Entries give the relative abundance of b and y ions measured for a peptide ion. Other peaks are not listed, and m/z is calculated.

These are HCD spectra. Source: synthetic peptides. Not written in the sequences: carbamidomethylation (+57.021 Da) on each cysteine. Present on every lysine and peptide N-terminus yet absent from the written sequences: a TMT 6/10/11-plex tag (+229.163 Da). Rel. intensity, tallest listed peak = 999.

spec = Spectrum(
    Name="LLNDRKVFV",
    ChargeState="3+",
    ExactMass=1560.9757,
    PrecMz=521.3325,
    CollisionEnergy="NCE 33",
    mz_array=[265.1547, 343.2543, 421.2583, 439.2947, 456.3383, 553.8296, 570.3813, 610.3716, 685.4082, 721.4810],
    intensity_array=[190, 143, 95, 999, 143, 48, 190, 238, 523, 143],
    annotation=["y(2)", "b(1)", "b(5)++", "y(5)++", "b(2)", "y(7)++", "b(3)", "y(8)++", "b(4)", "y(4)"]
)

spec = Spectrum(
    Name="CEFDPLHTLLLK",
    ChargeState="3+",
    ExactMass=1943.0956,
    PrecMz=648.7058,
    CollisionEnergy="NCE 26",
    mz_array=[376.2757, 477.3209, 489.3598, 519.2435, 533.8629, 564.7709, 582.3893, 602.4438, 615.2947, 666.3119, 671.8368, 713.4370, 715.5280, 728.3788, 781.3388, 784.9208, 816.5756, 878.3916, 953.6345, 991.4756, 1128.5345],
    intensity_array=[470, 430, 689, 40, 20, 490, 729, 719, 629, 20, 380, 10, 450, 430, 999, 120, 559, 40, 50, 440, 20],
    annotation=["y(1)", "y(6)++", "y(2)", "b(2)", "y(7)++", "b(7)++", "y(8)++", "y(3)", "b(8)++", "b(3)", "b(9)++", "y(10)++", "y(4)", "b(10)++", "b(4)", "b(11)++", "y(5)", "b(5)", "y(6)", "b(6)", "b(7)"]
)

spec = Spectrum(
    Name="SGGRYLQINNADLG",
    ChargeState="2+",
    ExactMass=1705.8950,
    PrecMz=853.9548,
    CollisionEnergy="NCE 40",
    mz_array=[189.1234, 317.2022, 374.2237, 431.2452, 496.2798, 552.8218, 587.3463, 609.8433, 666.8647, 702.3833, 750.4096, 759.8967, 816.4388, 863.4937, 991.5522, 1104.6364, 1218.6792, 1276.6644, 1332.7222, 1333.6859, 1390.7074, 1518.7863],
    intensity_array=[166, 211, 67, 100, 821, 189, 200, 855, 766, 189, 67, 999, 33, 178, 222, 55, 122, 22, 55, 33, 22, 55],
    annotation=["y(2)", "b(1)", "b(2)", "b(3)", "b(7)++", "b(8)++", "b(4)", "b(9)++", "b(10)++", "b(11)++", "b(5)", "b(12)++", "b(13)++", "b(6)", "b(7)", "b(8)", "b(9)", "y(11)", "b(10)", "y(12)", "y(13)", "b(12)"]
)

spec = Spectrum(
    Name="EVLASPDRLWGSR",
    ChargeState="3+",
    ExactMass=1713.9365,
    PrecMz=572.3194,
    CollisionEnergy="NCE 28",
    mz_array=[175.1190, 319.1725, 359.2128, 387.7221, 458.2812, 493.7620, 505.2518, 537.2780, 549.3113, 571.3653, 605.8533, 618.3358, 629.3386, 642.4024, 678.8727, 698.8929, 727.4037, 729.4344, 770.9197, 941.5141],
    intensity_array=[320, 110, 180, 999, 230, 30, 140, 50, 220, 270, 40, 160, 60, 310, 170, 60, 60, 210, 180, 150],
    annotation=["y(1)", "y(3)", "b(1)", "y(6)++", "b(2)", "y(8)++", "y(4)", "y(9)++", "b(8)++", "b(3)", "b(9)++", "y(5)", "y(11)++", "b(4)", "y(12)++", "b(10)++", "b(11)++", "b(5)", "b(12)++", "b(7)"]
)

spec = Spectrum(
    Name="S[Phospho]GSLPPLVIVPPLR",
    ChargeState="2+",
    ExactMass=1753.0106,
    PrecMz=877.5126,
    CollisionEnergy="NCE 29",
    mz_array=[175.1190, 397.1686, 454.1900, 482.3085, 541.2220, 550.8632, 581.3770, 654.3062, 694.4610, 751.3589, 793.5294, 961.4957, 1003.6663, 1060.5641, 1100.7190, 1173.6482, 1213.8031, 1272.7166, 1300.8351, 1357.8566],
    intensity_array=[120, 300, 40, 629, 90, 70, 120, 639, 130, 30, 110, 50, 70, 60, 999, 60, 110, 260, 50, 190],
    annotation=["y(1)", "b(1)", "b(2)", "y(4)", "b(3)", "y(10)++", "y(5)", "b(4)", "y(6)", "b(5)", "y(7)", "b(7)", "y(9)", "b(8)", "y(10)", "b(9)", "y(11)", "b(10)", "y(12)", "y(13)"]
)

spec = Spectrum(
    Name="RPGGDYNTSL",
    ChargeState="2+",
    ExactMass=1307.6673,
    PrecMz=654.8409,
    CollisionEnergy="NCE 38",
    mz_array=[132.1019, 219.1339, 320.1816, 356.7006, 386.2713, 438.2323, 495.2538, 545.7776, 589.2936, 597.3670, 712.3940, 875.4573, 923.4105, 989.5002, 1090.5479, 1177.5800],
    intensity_array=[80, 230, 30, 999, 150, 70, 649, 460, 350, 10, 210, 50, 50, 200, 50, 20],
    annotation=["y(1)", "y(2)", "y(3)", "b(5)++", "b(1)", "b(6)++", "b(7)++", "b(8)++", "b(9)++", "b(4)", "b(5)", "b(6)", "y(9)", "b(7)", "b(8)", "b(9)"]
)

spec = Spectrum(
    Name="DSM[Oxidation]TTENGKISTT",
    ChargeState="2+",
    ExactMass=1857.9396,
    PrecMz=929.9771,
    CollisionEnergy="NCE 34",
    mz_array=[221.1132, 345.1971, 432.2292, 579.2646, 680.3123, 719.8660, 776.4081, 778.4872, 781.3599, 819.9241, 835.5087, 870.4479, 910.4025, 949.5516, 1024.4454, 1078.5941, 1081.4669, 1179.6418, 1280.6896, 1514.7570, 1638.8409],
    intensity_array=[37, 999, 444, 99, 62, 530, 358, 111, 49, 210, 271, 136, 74, 308, 49, 210, 25, 345, 136, 37, 197],
    annotation=["y(2)", "b(1)", "b(2)", "b(3)", "b(4)", "b(9)++", "b(10)++", "y(5)", "b(5)", "b(11)++", "y(6)", "b(12)++", "b(6)", "y(7)", "b(7)", "y(8)", "b(8)", "y(9)", "y(10)", "y(12)", "b(11)"]
)

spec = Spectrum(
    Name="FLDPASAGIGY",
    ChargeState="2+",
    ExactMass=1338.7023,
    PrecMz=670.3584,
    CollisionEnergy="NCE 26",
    mz_array=[182.0812, 239.1026, 352.1867, 409.2082, 480.2453, 490.3227, 567.2773, 605.3496, 702.4024, 773.4395, 860.4716, 931.5087, 988.5301, 1101.6141, 1158.6356],
    intensity_array=[40, 100, 30, 20, 20, 20, 10, 180, 10, 210, 130, 130, 999, 90, 30],
    annotation=["y(1)", "y(2)", "y(3)", "y(4)", "y(5)", "b(2)", "y(6)", "b(3)", "b(4)", "b(5)", "b(6)", "b(7)", "b(8)", "b(9)", "b(10)"]
)

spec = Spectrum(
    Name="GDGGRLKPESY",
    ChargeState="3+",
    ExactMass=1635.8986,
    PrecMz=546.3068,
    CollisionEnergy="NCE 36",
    mz_array=[182.0812, 269.1132, 287.1917, 336.6850, 393.2270, 398.1558, 402.2186, 459.2401, 495.2086, 516.2615, 571.8560, 618.3509, 672.3627, 675.8644, 684.9036, 785.4467, 852.4664, 965.5505],
    intensity_array=[161, 115, 34, 172, 23, 23, 539, 46, 276, 103, 23, 999, 34, 57, 34, 115, 138, 80],
    annotation=["y(1)", "y(2)", "b(1)", "b(5)++", "b(6)++", "y(3)", "b(2)", "b(3)", "y(4)", "b(4)", "b(7)++", "y(9)++", "b(5)", "y(10)++", "b(9)++", "b(6)", "y(5)", "y(6)"]
)

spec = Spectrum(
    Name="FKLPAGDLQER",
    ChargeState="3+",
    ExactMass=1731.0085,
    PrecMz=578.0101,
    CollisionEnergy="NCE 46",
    mz_array=[175.1190, 304.1616, 367.7519, 377.2386, 424.2939, 432.2201, 508.3389, 536.8496, 545.3042, 594.3631, 660.3311, 678.3959, 717.3526, 734.4965, 788.3897, 885.4424, 998.5266, 1187.7189],
    intensity_array=[829, 100, 480, 440, 380, 100, 130, 80, 999, 839, 50, 40, 110, 120, 150, 559, 130, 50],
    annotation=["y(1)", "y(2)", "b(2)++", "b(1)", "b(3)++", "y(3)", "b(5)++", "b(6)++", "y(4)", "b(7)++", "y(5)", "y(10)++", "y(6)", "b(2)", "y(7)", "y(8)", "y(9)", "b(7)"]
)